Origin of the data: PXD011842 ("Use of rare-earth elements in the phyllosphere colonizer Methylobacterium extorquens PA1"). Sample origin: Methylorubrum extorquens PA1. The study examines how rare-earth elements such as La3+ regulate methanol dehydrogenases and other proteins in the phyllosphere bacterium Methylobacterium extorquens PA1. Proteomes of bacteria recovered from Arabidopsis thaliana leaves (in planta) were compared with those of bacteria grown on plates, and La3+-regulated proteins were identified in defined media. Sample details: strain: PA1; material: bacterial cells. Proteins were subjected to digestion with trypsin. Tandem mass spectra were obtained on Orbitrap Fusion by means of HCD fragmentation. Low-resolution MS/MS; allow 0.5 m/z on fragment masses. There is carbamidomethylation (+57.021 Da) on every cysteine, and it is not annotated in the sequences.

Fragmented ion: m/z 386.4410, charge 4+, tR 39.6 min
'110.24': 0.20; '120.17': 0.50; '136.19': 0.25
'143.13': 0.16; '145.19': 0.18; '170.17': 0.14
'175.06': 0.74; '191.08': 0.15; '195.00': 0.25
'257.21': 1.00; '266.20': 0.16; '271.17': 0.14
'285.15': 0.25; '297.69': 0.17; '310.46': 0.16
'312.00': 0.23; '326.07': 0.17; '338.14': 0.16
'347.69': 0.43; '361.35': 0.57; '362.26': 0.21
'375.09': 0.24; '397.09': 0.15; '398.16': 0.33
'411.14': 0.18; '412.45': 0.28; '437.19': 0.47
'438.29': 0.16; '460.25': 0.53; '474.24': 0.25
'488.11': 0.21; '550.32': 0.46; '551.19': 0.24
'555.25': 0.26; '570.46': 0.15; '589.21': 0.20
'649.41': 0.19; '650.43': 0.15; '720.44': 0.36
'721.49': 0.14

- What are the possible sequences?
  TAGHFDGHAVLFDR
Assignment confidence: high

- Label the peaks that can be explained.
  120.17 is imm F, 145.19 is a2, 175.06 is y1, 412.45 is b8(2+), 437.19 is y3, 438.29 is y3+i, 550.32 is y4, 649.41 is y5, 720.44 is y6

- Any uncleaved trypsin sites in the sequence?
  None.

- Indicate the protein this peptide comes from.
  Metallo-beta-lactamase domain-containing protein (KEC54_25875, A0AAX3WGE7), residues 178 to 191; number of other genes with the same peptide: 2.

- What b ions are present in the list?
  b8.